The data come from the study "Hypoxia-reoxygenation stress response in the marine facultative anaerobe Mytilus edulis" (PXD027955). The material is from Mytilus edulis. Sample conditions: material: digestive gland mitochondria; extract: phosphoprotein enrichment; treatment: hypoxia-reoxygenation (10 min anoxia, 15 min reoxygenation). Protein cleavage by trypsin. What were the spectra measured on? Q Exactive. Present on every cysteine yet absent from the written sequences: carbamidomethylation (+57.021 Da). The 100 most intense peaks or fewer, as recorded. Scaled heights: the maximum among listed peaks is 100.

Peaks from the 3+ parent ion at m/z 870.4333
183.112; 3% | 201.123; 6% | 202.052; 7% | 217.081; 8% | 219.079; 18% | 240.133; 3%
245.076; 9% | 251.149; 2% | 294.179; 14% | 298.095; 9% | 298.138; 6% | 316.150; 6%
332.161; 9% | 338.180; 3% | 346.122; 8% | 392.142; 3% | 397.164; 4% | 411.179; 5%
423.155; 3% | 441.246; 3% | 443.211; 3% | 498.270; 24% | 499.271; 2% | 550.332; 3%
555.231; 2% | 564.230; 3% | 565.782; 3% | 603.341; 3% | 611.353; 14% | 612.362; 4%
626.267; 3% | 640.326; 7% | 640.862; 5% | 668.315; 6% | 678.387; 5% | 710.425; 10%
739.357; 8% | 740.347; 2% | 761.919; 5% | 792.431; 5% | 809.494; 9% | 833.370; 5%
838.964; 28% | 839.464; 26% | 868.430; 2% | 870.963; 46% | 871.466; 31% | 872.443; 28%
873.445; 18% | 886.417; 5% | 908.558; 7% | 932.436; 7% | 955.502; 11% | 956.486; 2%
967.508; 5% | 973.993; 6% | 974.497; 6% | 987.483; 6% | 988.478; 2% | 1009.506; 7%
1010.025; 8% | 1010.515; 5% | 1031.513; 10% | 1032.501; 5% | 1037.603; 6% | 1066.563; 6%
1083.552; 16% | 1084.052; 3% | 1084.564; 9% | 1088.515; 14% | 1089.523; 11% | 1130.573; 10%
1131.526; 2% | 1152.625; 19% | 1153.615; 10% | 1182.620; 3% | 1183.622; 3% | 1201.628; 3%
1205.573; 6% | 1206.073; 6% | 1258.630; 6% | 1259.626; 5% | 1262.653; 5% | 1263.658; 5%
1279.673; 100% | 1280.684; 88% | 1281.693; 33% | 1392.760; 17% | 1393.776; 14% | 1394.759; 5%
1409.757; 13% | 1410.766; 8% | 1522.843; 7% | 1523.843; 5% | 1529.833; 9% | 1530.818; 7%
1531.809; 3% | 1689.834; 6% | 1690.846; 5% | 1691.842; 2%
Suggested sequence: VTDEFASAVCHLPVQYNQVIYR
Confidence: 99%
Also possible: n/a
PTMs: only the fixed ones | Formula: C117H177N31O35S | Mass error: +1.4 ppm | Bonds covered: 15 of 21 | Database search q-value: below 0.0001 | Order taken from the database: V1-T2, E4-F5, S7-V9, V19-I20, Y21-R22
Annotation: y2 +YR at 338.180; y4 +VI at 550.332; y5 +Q at 678.387; y6 +N at 792.431; y7 +Y at 955.502; y8 +Q at 1083.552; y9 +V at 1182.620; y10 +P at 1279.673; y11 +L at 1392.760; y12 +H at 1529.833; y13 +C at 1689.834; y16++ +SAV at 973.993; y17++ +A at 1009.506; b2 +VT at 201.123; b3 +D at 316.150; y10-NH3 at 1262.653; b2-H2O at 183.112; b3-H2O at 298.138; int(TDE) at 346.122; int(DEF) at 392.142; int(VCH) at 397.164; int(CHL) at 411.179; y16++ 13C at 974.497; y8 13C at 1084.564; y9 13C at 1183.622; y10-NH3 13C at 1263.658; y10 13C at 1280.684; y10 13C2 at 1281.693; y13 13C at 1690.846; y13 13C2 at 1691.842
Probably mixed in: AM[Oxidation]IEKDEVVVIGFFK, charge 2, m/z 870.97; its peaks: b2 at 219.079; y2 at 294.179; b3 at 332.161; y3 at 441.246; y4 at 498.270; y5 at 611.353; y6 at 710.425; y7 at 809.494; b7 at 833.370; y8 at 908.558; b8 at 932.436; y9 at 1037.603; b10 at 1130.573; y10 at 1152.625; y12 at 1409.757; y13 at 1522.843